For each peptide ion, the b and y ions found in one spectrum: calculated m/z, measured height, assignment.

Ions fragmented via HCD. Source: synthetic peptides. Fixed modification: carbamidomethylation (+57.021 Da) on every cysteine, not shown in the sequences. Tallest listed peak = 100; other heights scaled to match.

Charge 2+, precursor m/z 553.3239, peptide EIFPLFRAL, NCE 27
863.51/32 [y7]
716.45/100 [y6]
619.39/15 [y5]
506.31/14 [y4]
487.26/1 [b4]
432.26/30 [y7 2+]
390.20/3 [b3]
358.73/56 [y6 2+]
243.13/29 [b2]
132.10/1 [y1]

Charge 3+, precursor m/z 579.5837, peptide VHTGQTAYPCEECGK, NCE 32
1113.43/1 [y9]
1042.40/10 [y8]
879.33/100 [y7]
858.41/12 [b8]
782.28/27 [y6]
695.35/44 [b7]
624.31/16 [b6]
622.25/13 [y5]
523.26/8 [b5]
521.70/8 [y8 2+]
493.21/8 [y4]
478.24/1 [b9 2+]
440.17/77 [y7 2+]
395.20/1 [b4]
391.64/1 [y6 2+]
364.16/12 [y3]
348.18/3 [b7 2+]
338.18/4 [b3]
312.66/3 [b6 2+]
262.13/1 [b5 2+]
237.13/7 [b2]
204.13/3 [y2]
147.11/1 [y1]

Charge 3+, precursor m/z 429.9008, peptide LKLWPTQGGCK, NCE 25
1046.51/1 [y9]
933.42/2 [y8]
747.35/22 [y7]
739.45/6 [b6]
650.29/20 [y6]
638.40/4 [b5]
587.81/17 [y10 2+]
571.29/2 [b10 2+]
549.24/50 [y5]
541.35/25 [b4]
467.22/9 [y8 2+]
434.26/2 [b7 2+]
421.19/100 [y4]
374.18/51 [y7 2+]
370.23/9 [b6 2+]
364.16/8 [y3]
355.27/10 [b3]
325.65/2 [y6 2+]
319.70/13 [b5 2+]
307.14/6 [y2]
275.13/5 [y5 2+]
271.18/4 [b4 2+]
242.19/20 [b2]
211.10/2 [y4 2+]
147.11/6 [y1]

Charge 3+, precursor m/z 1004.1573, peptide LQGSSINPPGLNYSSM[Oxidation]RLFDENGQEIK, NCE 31
1495.72/2 [y12]
1385.16/12 [y25 2+]
1313.13/5 [y23 2+]
1269.62/5 [y22 2+]
1213.08/27 [y21 2+]
1156.05/100 [y20 2+]
1107.53/19 [y19 2+]
1079.50/1 [y9]
1059.00/6 [y18 2+]
973.95/5 [y16 2+]
932.43/5 [y8]
916.93/3 [y15 2+]
817.41/18 [y7]
797.42/2 [b8]
700.36/13 [b7]
688.36/5 [y6]
586.32/3 [b6]
574.32/5 [y5]
473.24/6 [b5]
389.24/2 [y3]
386.20/5 [b4]
299.17/12 [b3]
260.20/6 [y2]
242.15/25 [b2]
147.11/5 [y1]

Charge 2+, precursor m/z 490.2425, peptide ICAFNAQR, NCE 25
866.39/33 [y7]
805.37/1 [b7]
706.36/100 [y6]
677.31/1 [b6]
635.33/28 [y5]
606.27/1 [b5]
492.23/1 [b4]
488.26/13 [y4]
433.70/30 [y7 2+]
374.21/5 [y3]
353.69/1 [y6 2+]
345.16/10 [b3]
318.17/1 [y5 2+]
303.18/3 [y2]
274.12/33 [b2]
175.12/4 [y1]

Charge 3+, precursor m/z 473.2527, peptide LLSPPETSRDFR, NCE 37
1007.49/7 [y8]
910.44/1 [y7]
781.40/2 [y6]
680.35/1 [y5]
652.83/3 [y11 2+]
596.29/30 [y10 2+]
552.78/20 [y9 2+]
504.25/27 [y8 2+]
455.72/2 [y7 2+]
437.21/2 [y3]
391.20/6 [y6 2+]
322.19/100 [y2]
314.21/2 [b3]
297.16/1 [y4 2+]
227.18/13 [b2]
175.12/13 [y1]

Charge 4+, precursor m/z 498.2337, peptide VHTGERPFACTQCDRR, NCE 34
830.35/3 [b14 2+]
655.79/18 [y10 2+]
630.95/12 [y15 3+]
628.80/2 [b11 2+]
607.26/3 [y9 2+]
585.27/100 [y14 3+]
551.58/19 [y13 3+]
533.73/4 [y8 2+]
532.58/2 [y12 3+]
498.26/23 [b9 2+]
489.56/2 [y11 3+]
437.53/2 [y10 3+]
338.18/2 [b3]
331.22/3 [y2]
237.13/25 [b2]
175.12/8 [y1]
166.11/33 [y2 2+]